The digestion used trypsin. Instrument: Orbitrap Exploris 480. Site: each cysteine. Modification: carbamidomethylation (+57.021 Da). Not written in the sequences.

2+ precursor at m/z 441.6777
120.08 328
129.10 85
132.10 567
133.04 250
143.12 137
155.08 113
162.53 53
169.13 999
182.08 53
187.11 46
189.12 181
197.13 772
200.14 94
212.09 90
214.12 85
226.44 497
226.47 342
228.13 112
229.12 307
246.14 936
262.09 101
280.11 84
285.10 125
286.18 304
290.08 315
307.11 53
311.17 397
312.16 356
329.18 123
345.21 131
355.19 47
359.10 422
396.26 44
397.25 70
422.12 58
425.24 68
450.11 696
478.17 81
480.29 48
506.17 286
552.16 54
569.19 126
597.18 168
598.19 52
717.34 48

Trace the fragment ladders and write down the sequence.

The precursor is at m/z 441.6777, its charge is 2+, and its neutral mass is 881.341 Da.

Here is the y series, read from the C-terminus and starting from water plus a proton (19.018):
y1 132.10: +113.08 = L/I
y2 189.12: +57.02 = G
y3 286.18: +97.06 = P
Delta (MH+ - last y): 596.17 = an unread stretch

b ions, from the N-terminus, starting at a proton (1.007):
b2 290.08: +289.07 = a gap, perhaps C(+57.02) + E
b3 450.11: +160.03 = C(+57.02)
b4 597.18: +147.07 = F
Gap from the last b ion to MH+ - H2O: 267.16 = an unread stretch

From these steps alone: {289.07}CFPGL. Any L could be I.

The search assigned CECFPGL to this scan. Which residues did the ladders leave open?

- C(+57.02)E: calculated 289.073, observed 289.07
The peptide's calculated mass is 881.341 Da.

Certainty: 95%
Peaks accounted for:
132.10 y(1)
189.12 y(2)
286.18 y(3)
290.08 b(2)
450.11 b(3)
597.18 b(4)
133.04 a(1)
262.09 a(2)
422.12 a(3)
569.19 a(4)
120.08 immonium F